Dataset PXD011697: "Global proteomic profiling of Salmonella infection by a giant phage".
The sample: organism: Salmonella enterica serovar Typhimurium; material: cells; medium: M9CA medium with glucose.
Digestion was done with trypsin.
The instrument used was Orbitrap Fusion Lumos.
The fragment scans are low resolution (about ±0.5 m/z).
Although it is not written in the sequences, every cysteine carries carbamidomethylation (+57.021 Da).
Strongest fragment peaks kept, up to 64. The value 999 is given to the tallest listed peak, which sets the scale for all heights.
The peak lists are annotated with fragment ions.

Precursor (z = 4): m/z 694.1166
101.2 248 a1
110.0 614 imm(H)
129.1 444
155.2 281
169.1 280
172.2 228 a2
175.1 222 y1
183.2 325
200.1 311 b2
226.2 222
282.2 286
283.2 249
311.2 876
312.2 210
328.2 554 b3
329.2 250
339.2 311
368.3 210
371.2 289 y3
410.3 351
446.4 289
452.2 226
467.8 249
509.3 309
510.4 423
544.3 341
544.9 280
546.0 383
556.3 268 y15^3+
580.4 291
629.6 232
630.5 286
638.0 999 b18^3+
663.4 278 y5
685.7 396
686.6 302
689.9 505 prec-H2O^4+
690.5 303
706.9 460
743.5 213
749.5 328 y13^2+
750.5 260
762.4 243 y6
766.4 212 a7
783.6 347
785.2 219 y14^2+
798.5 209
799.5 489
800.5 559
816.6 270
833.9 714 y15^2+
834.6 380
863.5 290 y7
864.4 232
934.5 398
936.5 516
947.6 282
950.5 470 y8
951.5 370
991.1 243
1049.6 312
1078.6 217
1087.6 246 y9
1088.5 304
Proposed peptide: QAQVVMHDQAPALIIAHSTVYEPVR - 99%
Molecular formula: C123H197N35O36S
Precursor mass error: -0.3 ppm
Intensity explained: 33%
Measured neutral mass: 2772.437 Da
Order not fixed by the main ion series: Q1-A2, V4-A10, L13-A16, Y21-E22, P23-V24